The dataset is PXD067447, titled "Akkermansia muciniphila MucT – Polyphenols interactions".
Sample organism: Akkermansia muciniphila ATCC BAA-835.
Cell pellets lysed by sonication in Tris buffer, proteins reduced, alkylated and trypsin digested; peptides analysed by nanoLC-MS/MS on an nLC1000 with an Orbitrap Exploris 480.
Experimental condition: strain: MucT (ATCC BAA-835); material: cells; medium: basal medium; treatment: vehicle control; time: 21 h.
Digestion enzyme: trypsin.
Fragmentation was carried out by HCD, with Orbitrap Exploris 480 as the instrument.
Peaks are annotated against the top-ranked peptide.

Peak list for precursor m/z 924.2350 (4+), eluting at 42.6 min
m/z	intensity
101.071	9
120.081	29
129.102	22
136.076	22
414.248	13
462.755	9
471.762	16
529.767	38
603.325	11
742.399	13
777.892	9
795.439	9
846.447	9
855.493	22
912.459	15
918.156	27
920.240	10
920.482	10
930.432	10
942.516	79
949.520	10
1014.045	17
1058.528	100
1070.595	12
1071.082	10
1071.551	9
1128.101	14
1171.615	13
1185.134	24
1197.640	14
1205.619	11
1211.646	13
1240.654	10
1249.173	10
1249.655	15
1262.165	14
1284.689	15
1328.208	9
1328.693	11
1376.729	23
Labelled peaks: 603.33 = y5, 846.45 = y7, 1058.53 = y9, 529.77 = y9^2+, 1171.62 = y10, 1284.69 = y11, 949.52 = y17^2+, 1014.05 = y18^2+, 1070.60 = y19^2+, 1128.10 = y20^2+, 1185.13 = y21^2+, 1249.17 = y22^2+, 1328.21 = y24^2+, 1376.73 = y25^2+, 918.16 = y25^3+, 742.40 = b7, 855.49 = b8, 942.52 = b9, 471.76 = b9^2+, 1197.64 = b12, 777.89 = b15^2+, 1205.62 = b23^2+, 1262.17 = b24^2+, 129.10 = y1-H2O, 1240.65 = y22-NH3^2+, 462.76 = b9-H2O^2+, 101.07 = imm Q, 120.08 = imm F
Proposed peptide: FPVRGANLSPSAQNDLEVAKIMALIPDKDWNGVK, probability 90%
Molecular formula: C165H265N45O49S
Matched intensity: 80%
Backbone bonds with an ion: 15 of 33
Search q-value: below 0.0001
Observed mass: 3692.911 Da